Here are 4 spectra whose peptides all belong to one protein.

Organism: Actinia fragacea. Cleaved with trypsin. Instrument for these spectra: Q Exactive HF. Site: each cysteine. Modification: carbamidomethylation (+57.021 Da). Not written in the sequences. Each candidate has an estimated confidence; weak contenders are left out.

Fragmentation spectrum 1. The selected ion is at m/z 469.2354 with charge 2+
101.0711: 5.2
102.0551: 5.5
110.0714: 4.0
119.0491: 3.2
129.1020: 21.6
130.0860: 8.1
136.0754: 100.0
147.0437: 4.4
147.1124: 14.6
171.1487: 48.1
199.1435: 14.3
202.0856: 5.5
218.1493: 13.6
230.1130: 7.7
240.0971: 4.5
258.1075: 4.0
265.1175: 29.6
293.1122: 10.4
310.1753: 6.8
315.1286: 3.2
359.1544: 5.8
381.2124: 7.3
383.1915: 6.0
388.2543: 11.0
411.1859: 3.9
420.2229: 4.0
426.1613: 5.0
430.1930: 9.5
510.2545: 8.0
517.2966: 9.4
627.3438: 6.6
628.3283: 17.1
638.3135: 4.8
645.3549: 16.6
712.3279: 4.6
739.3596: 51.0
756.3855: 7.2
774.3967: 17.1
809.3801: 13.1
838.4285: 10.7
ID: YEQEGIAK
Confidence in the match: firm, 99%
Ions assigned:
| m/z | ion |
|---|---|
| 136.0754 | immonium Y |
| 265.1175 | a2 |
| 129.1020 | y1-H2O |
| 628.3283 | y6-NH3 |
| 774.3967 | y7 |
| 645.3549 | y6 |
| 147.1124 | y1 |
| 218.1493 | y2 |
| 388.2543 | y4 |
| 293.1122 | b2 |
| 517.2966 | y5 |
| 130.0860 | y1-NH3 |
| 230.1130 | int EQ-CO |
| 756.3855 | y7-H2O |
| 627.3438 | y6-H2O |
| 102.0551 | immonium E |
| 101.0711 | immonium Q |
| 240.0971 | int EQ-H2O |
| 258.1075 | int EQ |
| 315.1286 | int QEG |

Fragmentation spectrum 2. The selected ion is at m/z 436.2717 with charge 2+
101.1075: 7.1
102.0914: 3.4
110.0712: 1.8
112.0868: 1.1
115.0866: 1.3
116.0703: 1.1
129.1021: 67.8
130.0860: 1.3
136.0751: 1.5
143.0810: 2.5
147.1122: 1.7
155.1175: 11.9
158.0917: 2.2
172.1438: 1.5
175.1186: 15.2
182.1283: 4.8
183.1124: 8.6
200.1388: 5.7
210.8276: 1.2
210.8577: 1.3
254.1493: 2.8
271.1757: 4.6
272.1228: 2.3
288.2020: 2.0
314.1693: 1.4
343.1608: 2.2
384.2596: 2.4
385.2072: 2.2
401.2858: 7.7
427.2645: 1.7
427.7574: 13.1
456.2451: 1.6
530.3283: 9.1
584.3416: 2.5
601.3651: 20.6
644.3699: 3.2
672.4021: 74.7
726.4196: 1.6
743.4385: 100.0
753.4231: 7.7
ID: KAAAELLR
Confidence in the match: firm, 99%
Ions assigned:
| m/z | ion |
|---|---|
| 743.4385 | y7 |
| 672.4021 | y6 |
| 601.3651 | y5 |
| 175.1186 | y1 |
| 427.7574 | p-NH3^2+ |
| 530.3283 | y4 |
| 183.1124 | b2-NH3 |
| 401.2858 | y3 |
| 101.1075 | a1 |
| 200.1388 | b2 |
| 182.1283 | b2-H2O |
| 271.1757 | b3 |
| 254.1493 | b3-NH3 |
| 584.3416 | b6 |
| 143.0810 | int AA |
| 384.2596 | y3-NH3 |
| 272.1228 | int AAE |
| 158.0917 | y1-NH3 |
| 385.2072 | int AAEL |
| 343.1608 | int AAAE |
| 288.2020 | y2 |
| 427.2645 | p-H2O^2+ |
| 726.4196 | y7-NH3 |
| 172.1438 | a2 |
| 314.1693 | int AEL |
| 115.0866 | int AA-CO |
| 112.0868 | immonium R-NH3 |

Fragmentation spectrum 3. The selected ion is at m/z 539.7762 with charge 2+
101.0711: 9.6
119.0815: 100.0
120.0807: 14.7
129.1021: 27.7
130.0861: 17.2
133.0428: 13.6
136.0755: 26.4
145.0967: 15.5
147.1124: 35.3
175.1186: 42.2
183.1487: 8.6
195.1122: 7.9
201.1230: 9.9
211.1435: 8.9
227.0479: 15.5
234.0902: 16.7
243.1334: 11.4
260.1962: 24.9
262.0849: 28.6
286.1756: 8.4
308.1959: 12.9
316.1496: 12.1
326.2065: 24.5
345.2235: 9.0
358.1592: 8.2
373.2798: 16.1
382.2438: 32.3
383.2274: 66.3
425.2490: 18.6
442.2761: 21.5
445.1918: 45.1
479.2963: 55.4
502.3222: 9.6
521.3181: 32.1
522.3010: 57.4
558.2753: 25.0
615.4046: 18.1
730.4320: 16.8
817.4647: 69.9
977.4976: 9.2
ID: TCSDLEIIK
Confidence in the match: firm, 99%
Ions assigned:
| m/z | ion |
|---|---|
| 817.4647 | y7 |
| 445.1918 | int SDLE |
| 147.1124 | y1 |
| 262.0849 | b2 |
| 129.1021 | y1-H2O |
| 260.1962 | y2 |
| 615.4046 | y5 |
| 130.0861 | y1-NH3 |
| 730.4320 | y6 |
| 234.0902 | a2 |
| 373.2798 | y3 |
| 133.0428 | immonium C(cam) |
| 316.1496 | int SDL |
| 502.3222 | y4 |
| 977.4976 | y8 |
| 358.1592 | int DLE |

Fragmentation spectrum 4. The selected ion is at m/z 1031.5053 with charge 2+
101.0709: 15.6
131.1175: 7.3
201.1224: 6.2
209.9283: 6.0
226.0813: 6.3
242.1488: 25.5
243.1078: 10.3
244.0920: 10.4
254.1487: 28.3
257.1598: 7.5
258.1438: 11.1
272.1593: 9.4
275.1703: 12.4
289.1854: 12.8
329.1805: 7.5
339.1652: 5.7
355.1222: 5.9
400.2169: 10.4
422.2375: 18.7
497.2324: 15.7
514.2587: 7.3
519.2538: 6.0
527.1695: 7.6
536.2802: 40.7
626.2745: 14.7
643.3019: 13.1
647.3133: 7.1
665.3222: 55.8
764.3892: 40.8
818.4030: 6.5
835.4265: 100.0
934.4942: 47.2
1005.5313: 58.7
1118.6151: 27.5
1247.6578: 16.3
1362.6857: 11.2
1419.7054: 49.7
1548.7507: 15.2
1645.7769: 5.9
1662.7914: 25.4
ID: ASLQNEGDELAVAVENFQK
Confidence in the match: firm, 99%
Ions assigned:
| m/z | ion |
|---|---|
| 835.4265 | y7 |
| 1005.5313 | y9 |
| 665.3222 | y5 |
| 1419.7054 | y13 |
| 934.4942 | y8 |
| 764.3892 | y6 |
| 536.2802 | y4 |
| 254.1487 | b3-H2O |
| 1118.6151 | y10 |
| 242.1488 | int LQ |
| 1662.7914 | y15 |
| 422.2375 | y3 |
| 1247.6578 | y11 |
| 497.2324 | b5-NH3 |
| 101.0709 | immonium Q |
| 1548.7507 | y14 |
| 626.2745 | b6-NH3 |
| 643.3019 | b6 |
| 275.1703 | y2 |
| 1362.6857 | y12 |
| 258.1438 | y2-NH3 |
| 400.2169 | b4 |
| 244.0920 | int NE |
| 243.1078 | int QN |
| 272.1593 | b3 |
| 257.1598 | y2-H2O |
| 329.1805 | int SLQ |
| 514.2587 | b5 |
| 647.3133 | y5-H2O |
| 818.4030 | y7-NH3 |
| 226.0813 | int NE-H2O |
| 201.1224 | int SL |
| 519.2538 | y4-NH3 |
| 1645.7769 | y15-NH3 |

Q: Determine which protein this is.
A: Myosin heavy chain, striated muscle-like isoform X1 (LOC116299520, A0A6P8IE54, Actinia tenebrosa).